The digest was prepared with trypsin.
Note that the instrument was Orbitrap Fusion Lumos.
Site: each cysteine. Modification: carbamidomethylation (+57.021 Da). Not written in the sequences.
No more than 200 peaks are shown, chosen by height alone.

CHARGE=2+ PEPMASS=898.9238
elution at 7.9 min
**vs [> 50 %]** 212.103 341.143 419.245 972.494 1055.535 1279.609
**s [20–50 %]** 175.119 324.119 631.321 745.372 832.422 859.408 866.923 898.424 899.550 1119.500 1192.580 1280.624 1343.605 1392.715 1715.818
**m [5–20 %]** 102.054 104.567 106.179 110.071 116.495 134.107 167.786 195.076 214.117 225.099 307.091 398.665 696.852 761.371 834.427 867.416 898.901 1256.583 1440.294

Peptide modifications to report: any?
Yep: oxidation on M7.

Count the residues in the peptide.
It has 15 residues.

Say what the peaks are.
175.119 (y1) | 419.245 (y3) | 631.321 (y5) | 745.372 (y6) | 859.408 (y7) | 972.494 (y8) | 1256.583 (y10) | 1343.605 (y11) | 212.103 (b2) | 341.143 (b3) | 1055.535 (y9-CH4SO) | 1192.580 (y10-CH4SO) | 195.076 (b2-NH3) | 324.119 (b3-NH3) | 866.923 (prec-CH4SO²⁺) | 225.099 (internal SH) | 102.054 (immonium E) | 110.071 (immonium H)

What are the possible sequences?
* NPEISHM(ox)LNNPDIMR - 0.99